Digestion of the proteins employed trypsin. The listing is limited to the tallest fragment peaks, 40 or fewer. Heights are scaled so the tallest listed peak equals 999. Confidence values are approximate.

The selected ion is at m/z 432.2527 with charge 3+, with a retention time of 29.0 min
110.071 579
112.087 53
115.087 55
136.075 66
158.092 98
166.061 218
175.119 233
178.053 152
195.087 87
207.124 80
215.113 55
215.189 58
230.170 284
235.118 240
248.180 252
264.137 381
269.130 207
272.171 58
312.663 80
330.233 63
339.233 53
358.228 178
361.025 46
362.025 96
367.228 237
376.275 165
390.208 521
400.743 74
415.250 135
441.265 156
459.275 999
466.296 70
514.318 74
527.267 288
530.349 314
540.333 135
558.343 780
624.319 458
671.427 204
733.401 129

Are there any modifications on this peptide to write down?
Yes, it is modified: a TMT 6/10/11-plex tag on the N-terminus.

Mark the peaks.
- b3, 459.275
- b4, 558.343
- imm(H), 110.071
- y4, 390.208
- y6, 624.319
- y5(2+), 264.137
- a4, 530.349
- y5, 527.267
- intact tag, 230.170
- internal PH, 235.118
- y1, 175.119
- b5, 671.427
- b2, 358.228
- b3-H2O, 441.265
- b4-H2O, 540.333
- y1-NH3, 158.092
- internal HG, 195.087
- internal PH-CO, 207.124
- y6(2+), 312.663
- a2, 330.233
- y2-NH3, 215.113
- imm(R-NH3), 112.087

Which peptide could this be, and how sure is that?
#1 [+229.1629]-GATVLPHGTGR | 99%

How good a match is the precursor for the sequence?
Against the calculated m/z of 432.2525, the error is +0.5 ppm.

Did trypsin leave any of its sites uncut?
The peptide contains none.

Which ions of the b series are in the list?
b2, b3, b4 and b5.